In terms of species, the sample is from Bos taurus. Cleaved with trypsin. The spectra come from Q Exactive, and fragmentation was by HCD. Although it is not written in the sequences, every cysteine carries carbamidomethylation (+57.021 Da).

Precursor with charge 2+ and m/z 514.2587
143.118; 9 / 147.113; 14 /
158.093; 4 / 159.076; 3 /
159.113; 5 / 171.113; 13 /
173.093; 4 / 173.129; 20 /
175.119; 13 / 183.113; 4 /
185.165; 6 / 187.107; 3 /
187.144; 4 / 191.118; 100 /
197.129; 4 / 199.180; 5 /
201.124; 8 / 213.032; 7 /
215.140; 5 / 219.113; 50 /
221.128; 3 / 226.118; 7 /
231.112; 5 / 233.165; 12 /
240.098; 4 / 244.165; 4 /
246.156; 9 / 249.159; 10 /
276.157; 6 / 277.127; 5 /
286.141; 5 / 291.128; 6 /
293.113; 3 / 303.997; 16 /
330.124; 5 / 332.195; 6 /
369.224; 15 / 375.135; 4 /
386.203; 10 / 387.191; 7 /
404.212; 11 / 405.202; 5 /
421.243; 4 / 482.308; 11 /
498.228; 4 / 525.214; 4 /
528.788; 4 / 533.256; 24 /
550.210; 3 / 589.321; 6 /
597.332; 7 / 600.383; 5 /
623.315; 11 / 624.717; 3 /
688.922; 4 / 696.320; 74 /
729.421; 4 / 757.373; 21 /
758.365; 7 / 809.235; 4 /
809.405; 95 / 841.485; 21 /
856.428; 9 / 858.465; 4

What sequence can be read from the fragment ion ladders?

Precursor m/z 514.2587 at 2+ works out to 1026.503 Da neutral mass.

y ions read from the C-terminal end; the starting point is water plus a proton (19.018):
y1 147.113: +128.095 = K
y2 276.157: +129.044 = E
y3 404.212: +128.055 = Q
y4 533.256: +129.044 = E
y5 696.320: +163.064 = Y
y6 809.405: +113.085 = L/I
How far from the last y ion to MH+? 218.11 = a mass that would fit A + F

b series, N-terminal residue first, counted from a proton (1.007):
b2 219.113: +218.106 = a mass that would fit A + F
b3 332.195: +113.082 = L/I

Sequence with mass gaps: (218.106 Da)LYEQEK. Leu and Ile weigh the same, so both are written L.

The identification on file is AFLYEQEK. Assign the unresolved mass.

218.106 = AF (calculated 218.106)
The whole peptide comes to 1026.502 Da, against 1026.503 measured.

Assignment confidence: 0.99
Annotation: 147.113: y1, 276.157: y2, 404.212: y3, 533.256: y4, 696.320: y5, 809.405: y6, 405.202: y6²⁺, 219.113: b2, 332.195: b3, 386.203: y3-H2O, 387.191: y3-NH3, 191.118: a2, 293.113: internal YE, 550.210: internal YEQE